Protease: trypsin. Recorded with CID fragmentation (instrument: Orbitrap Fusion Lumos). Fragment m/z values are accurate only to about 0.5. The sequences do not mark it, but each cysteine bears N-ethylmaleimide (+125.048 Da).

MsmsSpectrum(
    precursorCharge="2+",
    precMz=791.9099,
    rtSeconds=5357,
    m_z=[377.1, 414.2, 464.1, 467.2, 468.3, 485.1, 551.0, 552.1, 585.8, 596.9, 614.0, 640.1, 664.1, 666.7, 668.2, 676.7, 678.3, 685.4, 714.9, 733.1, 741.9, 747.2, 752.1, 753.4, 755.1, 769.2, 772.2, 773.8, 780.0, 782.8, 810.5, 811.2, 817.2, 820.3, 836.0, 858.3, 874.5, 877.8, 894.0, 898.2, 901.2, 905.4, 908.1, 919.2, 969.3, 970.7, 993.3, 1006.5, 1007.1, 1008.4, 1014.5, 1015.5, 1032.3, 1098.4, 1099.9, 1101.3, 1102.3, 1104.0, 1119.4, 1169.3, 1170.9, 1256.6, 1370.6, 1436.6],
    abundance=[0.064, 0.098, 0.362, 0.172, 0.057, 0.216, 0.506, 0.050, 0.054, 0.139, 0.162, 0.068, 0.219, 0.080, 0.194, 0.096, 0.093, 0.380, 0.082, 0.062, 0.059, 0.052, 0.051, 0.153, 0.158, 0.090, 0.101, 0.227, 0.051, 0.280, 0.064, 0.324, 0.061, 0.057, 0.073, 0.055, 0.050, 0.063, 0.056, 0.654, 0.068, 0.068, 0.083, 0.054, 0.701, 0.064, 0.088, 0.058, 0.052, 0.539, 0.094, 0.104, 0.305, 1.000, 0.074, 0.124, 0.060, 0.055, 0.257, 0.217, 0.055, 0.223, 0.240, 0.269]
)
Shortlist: {"VLNSAEASFLSSMVK": "99%"}
Mods: none
Molecular formula: C69H115N17O23S
Calculated monoisotopic mass: 1581.8072 Da
Error: -1.3 ppm
Explained intensity: 73%
Bond coverage: 12 of 14
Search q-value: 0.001
Protein's organism: Mus musculus
Annotated peaks: {"y3": 377.1, "y4": 464.1, "y5": 551.0, "y6": 664.1, "y7": 811.2, "y8": 898.2, "y9": 969.3, "y10": 1098.4, "y11": 1169.3, "y12": 1256.6, "y13": 1370.6, "b4": 414.2, "b5": 485.1, "b6": 614.0, "b7": 685.4, "b8": 772.2, "b9": 919.2, "b10": 1032.3, "b11": 1119.4, "b14": 1436.6, "y13-H2O++": 676.7, "b5-H2O": 467.2, "b7-NH3": 668.2, "b8-NH3": 755.1, "b9-H2O": 901.2, "b10-H2O": 1014.5, "b10-NH3": 1015.5, "b11-H2O": 1101.3, "precursor-H2O++": 782.8, "b5-H2O iso1": 468.3, "y5 iso1": 552.1}